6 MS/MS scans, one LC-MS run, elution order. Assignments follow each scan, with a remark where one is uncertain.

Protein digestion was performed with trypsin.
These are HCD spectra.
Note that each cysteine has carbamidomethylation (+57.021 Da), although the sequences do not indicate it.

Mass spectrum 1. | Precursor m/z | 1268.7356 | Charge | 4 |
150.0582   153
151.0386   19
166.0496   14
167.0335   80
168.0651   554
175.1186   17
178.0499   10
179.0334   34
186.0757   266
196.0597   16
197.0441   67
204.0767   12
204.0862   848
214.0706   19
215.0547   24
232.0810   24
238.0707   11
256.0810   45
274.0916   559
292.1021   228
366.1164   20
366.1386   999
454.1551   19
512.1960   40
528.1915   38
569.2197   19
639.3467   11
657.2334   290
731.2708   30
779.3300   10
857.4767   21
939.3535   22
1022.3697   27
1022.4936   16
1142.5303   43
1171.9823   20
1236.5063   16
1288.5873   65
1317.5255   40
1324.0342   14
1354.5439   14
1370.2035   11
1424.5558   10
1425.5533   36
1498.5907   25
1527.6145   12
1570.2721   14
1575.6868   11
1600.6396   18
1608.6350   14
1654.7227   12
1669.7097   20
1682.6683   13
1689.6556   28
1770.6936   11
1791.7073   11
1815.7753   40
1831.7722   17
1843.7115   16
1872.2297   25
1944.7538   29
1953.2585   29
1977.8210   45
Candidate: no confident match

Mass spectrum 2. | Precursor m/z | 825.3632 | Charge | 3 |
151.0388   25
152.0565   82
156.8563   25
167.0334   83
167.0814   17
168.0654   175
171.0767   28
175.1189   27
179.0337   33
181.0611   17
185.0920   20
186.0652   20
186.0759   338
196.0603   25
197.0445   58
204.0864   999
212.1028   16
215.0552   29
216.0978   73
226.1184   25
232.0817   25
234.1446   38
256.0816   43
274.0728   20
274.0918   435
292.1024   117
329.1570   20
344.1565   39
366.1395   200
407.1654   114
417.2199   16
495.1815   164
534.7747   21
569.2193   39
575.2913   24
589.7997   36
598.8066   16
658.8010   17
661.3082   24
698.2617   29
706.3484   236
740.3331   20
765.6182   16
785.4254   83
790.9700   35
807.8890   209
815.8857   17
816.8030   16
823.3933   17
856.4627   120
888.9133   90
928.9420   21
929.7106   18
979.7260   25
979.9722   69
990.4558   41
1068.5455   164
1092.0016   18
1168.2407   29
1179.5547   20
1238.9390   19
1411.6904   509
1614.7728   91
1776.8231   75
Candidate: SQQPDAPLGTGANR, carrying O-linked sugar of composition HexNAc3Hex1NeuAc1 (+1062.386 Da) at an undetermined site - highly likely
Explained peaks: 204.09 (ox HexNAc), 1411.69 (Y0), 274.09 (ox NeuAc-H2O), 186.08 (ox HexNAc-H2O), 706.35 (Y0²⁺), 807.89 (Y1²⁺), 366.14 (ox HexHexNAc), 168.07 (ox HexNAc-2H2O), 1068.55 (y11), 856.46 (y9), 292.10 (ox NeuAc), 1614.77 (Y1), 785.43 (y8), 216.10 (b2), 344.16 (b3), 589.80 (y12-H2O²⁺), 175.12 (y1), 226.12 (internal-QP), 575.29 (y6), 534.77 (y11²⁺), 598.81 (y12²⁺), 417.22 (y4)

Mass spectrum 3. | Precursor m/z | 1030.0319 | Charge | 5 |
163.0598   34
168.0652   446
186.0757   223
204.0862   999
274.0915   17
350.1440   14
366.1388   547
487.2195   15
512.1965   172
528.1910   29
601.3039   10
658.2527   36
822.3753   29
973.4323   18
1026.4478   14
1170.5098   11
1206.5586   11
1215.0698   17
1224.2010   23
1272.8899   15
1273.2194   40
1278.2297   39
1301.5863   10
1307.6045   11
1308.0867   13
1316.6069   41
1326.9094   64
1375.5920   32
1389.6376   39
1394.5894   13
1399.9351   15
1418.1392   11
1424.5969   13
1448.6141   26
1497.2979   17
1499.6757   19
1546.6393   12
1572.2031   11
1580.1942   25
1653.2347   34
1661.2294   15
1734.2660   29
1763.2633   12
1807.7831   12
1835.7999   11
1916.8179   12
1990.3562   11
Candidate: none found

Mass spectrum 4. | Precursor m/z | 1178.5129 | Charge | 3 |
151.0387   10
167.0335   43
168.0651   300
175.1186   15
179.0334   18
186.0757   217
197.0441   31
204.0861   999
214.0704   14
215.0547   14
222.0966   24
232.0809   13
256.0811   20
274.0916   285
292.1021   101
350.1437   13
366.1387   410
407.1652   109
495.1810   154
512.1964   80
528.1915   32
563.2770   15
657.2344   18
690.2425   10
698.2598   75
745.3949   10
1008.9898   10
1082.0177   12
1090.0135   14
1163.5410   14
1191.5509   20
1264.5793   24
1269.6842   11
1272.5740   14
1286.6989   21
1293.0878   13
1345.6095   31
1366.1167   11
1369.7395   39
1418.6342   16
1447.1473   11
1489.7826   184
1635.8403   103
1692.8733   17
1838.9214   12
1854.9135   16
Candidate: no confident match

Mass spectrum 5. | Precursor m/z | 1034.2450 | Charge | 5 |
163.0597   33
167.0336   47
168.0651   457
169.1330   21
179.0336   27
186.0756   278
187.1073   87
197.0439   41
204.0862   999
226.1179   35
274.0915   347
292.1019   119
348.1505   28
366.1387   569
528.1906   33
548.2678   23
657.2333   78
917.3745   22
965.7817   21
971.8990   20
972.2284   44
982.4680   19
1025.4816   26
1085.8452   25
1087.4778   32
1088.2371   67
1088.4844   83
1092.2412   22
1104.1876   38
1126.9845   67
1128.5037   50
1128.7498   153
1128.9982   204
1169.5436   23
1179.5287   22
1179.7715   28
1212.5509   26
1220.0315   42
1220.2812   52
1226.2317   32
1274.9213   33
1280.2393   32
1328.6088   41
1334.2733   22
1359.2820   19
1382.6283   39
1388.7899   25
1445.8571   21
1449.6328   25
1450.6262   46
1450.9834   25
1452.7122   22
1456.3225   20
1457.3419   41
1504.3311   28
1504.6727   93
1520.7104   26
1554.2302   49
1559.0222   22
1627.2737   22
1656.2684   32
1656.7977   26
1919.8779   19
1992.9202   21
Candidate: no reliable match

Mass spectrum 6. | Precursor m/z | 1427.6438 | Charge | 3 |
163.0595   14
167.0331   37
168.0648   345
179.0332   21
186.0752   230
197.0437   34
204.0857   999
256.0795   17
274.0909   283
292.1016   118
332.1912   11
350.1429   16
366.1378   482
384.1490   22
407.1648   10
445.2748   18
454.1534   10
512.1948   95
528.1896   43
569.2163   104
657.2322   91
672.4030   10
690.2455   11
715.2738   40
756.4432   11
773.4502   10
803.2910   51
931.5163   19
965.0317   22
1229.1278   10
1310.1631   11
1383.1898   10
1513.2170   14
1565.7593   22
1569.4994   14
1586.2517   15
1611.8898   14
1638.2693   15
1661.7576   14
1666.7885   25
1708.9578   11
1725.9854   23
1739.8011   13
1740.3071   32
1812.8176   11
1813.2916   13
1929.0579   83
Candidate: GLNIALVN[+2553.9097]GTTGAVLGQK selected as M+1 - highly likely
Molecular formula: C173H291N29O94; Calculated mass: 4278.8882 Da; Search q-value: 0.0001
Explained peaks: 204.09 (ox HexNAc), 366.14 (ox HexHexNAc), 168.06 (ox HexNAc-2H2O), 274.09 (ox NeuAc-H2O), 186.08 (ox HexNAc-H2O), 292.10 (ox NeuAc), 512.19 (ox HexHexNAcFuc), 657.23 (ox HexHexNAcNeuAc), 1929.06 (Y1), 528.19 (ox Hex2HexNAc), 1725.99 (Y0), 965.03 (Y1²⁺), 931.52 (y10), 445.27 (y4), 332.19 (y3), 773.45 (y8), 672.40 (y7)